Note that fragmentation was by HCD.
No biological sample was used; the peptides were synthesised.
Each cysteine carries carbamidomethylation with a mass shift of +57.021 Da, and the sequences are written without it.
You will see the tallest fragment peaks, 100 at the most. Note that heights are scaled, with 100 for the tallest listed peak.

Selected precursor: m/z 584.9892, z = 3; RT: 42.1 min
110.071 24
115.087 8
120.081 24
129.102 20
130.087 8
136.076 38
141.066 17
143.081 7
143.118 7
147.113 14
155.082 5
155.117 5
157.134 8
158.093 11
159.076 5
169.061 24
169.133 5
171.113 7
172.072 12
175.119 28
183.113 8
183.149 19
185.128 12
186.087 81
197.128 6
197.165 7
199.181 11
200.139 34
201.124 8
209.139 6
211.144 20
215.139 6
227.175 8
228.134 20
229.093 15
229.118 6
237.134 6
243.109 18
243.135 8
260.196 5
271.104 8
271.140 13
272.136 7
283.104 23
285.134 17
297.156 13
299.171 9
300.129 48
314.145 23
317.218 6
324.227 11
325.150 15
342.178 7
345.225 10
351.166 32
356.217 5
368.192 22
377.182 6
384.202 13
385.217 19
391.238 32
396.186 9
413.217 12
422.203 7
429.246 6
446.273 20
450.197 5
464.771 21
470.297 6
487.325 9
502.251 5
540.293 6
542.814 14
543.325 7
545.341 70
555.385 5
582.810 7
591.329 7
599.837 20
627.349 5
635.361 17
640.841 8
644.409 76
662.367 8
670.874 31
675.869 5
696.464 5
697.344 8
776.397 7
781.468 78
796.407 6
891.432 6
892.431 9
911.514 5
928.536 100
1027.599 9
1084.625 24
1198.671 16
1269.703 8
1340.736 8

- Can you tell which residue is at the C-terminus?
  Arginine (R).

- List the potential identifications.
  ANNIAANGVFHVVTGLR
P(correct): 0.99

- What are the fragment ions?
  175.119 y(1), 345.225 y(3), 446.273 y(4), 545.341 y(5), 644.409 y(6), 781.468 y(7), 391.238 y(7)++, 928.536 y(8), 464.771 y(8)++, 1027.599 y(9), 1084.625 y(10), 542.814 y(10)++, 1198.671 y(11), 599.837 y(11)++, 1269.703 y(12), 635.361 y(12)++, 1340.736 y(13), 670.874 y(13)++, 186.087 b(2), 300.129 b(3), 413.217 b(4), 429.246 y(4)-NH3, 911.514 y(8)-NH3, 591.329 y(11)-NH3++, 662.367 y(13)-NH3++, 169.061 b(2)-NH3, 283.104 b(3)-NH3, 396.186 b(4)-NH3, 158.093 a(2), 272.136 a(3), 385.217 a(4), 115.087 int(AA-CO), 141.066 int(TG-H2O), 143.081 int(AA), 143.118 int(GL-CO), 157.134 int(IA-CO), 159.076 int(TG), 171.113 int(GL), 172.072 int(NG), 183.113 int(VT-H2O), 185.128 int(IA), 200.139 int(NI-CO), 201.124 int(VT), 209.139 int(HV-CO), 228.134 int(NI), 229.093 int(NN), 237.134 int(HV), 243.109 int(ANG), 271.140 int(NGV), 285.134 int(FH), 299.171 int(NIA), 314.145 int(AANG), 342.178 int(NNI), 384.202 int(VFH), 110.071 H immonium, 120.081 F immonium

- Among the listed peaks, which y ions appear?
  y1, y3, y4, y5, y6, y7, y8, y9, y10, y11, y12 and y13.

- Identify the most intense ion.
  What appears at m/z 928.536 is y(8), namely the last 8 residues (FHVVTGLR), charge 1+.

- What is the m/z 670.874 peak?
  Identity of m/z 670.874: y(13)++ - the last 13 residues (AANGVFHVVTGLR), charge 2+.

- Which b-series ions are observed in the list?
  b2, b3 and b4.